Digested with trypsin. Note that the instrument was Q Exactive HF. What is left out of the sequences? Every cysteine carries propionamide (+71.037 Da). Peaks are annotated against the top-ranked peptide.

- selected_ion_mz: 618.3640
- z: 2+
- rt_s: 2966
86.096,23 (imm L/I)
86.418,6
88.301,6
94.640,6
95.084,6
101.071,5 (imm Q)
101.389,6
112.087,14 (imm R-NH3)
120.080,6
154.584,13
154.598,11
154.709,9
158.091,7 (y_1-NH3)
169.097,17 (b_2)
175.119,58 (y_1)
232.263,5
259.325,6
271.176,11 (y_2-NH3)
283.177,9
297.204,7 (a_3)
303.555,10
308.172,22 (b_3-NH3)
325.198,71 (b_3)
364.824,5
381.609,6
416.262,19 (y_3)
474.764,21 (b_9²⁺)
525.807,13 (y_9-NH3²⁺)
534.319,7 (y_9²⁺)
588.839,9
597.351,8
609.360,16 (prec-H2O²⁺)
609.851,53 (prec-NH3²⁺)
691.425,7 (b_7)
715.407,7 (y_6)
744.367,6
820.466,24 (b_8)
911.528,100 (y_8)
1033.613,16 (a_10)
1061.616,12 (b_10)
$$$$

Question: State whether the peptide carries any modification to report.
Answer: No modifications to list.

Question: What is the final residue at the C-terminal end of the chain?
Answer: Arginine [R].

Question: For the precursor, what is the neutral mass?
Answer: 1234.713 Da, obtained as 2 × (m/z − 1.00728).

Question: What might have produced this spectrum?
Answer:
1) PARPVGLEQLR (confidence 99%)

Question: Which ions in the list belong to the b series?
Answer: b2, b3, b7, b8, b9 and b10.

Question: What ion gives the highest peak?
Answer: For m/z 911.528, the assignment is y_8: the last 8 residues (PVGLEQLR), charge 1+.